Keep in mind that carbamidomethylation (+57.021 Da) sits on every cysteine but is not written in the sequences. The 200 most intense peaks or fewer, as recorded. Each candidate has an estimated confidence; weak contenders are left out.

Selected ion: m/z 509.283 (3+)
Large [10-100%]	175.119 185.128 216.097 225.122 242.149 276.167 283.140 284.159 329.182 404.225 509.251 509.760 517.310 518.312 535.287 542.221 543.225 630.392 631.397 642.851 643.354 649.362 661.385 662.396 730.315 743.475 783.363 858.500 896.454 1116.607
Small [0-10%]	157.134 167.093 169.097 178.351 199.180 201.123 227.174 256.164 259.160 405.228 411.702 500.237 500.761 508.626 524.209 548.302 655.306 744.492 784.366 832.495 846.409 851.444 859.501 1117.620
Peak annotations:
169.097: internal PA
175.119: y1
199.180: internal IL-CO
225.122: b2-NH3
227.174: internal IL
242.149: b2
259.160: y4(2+)
276.167: y2
283.140: internal PAN
404.225: y3
405.228: y3 isotope
517.310: y4
518.312: y4 isotope
542.221: internal PANGSD
543.225: internal PANGSD isotope
630.392: y5
631.397: y5 isotope
642.851: y12(2+)
643.354: y12(2+) isotope
743.475: y6
783.363: b8
784.366: b8 isotope
858.500: y7
859.501: y7 isotope
896.454: b9
1116.607: y10
1117.620: y10 isotope
Likeliest peptide: LQPANGSDILLQTR, firm, 99%
Matched intensity: 59%
Backbone bonds with an ion: 9 of 13
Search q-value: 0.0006
Protein's organism: Arabidopsis thaliana
Neutral mass: 1524.827 Da
Cleavage: one end was not made by the enzyme
Order not fixed by the main ion series: L1-Q2, P3-A4, N5-S7

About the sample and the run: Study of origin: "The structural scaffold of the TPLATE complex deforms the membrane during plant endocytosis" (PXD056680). The biological source of the sample is Arabidopsis thaliana. Proteins were proteolysed with trypsin.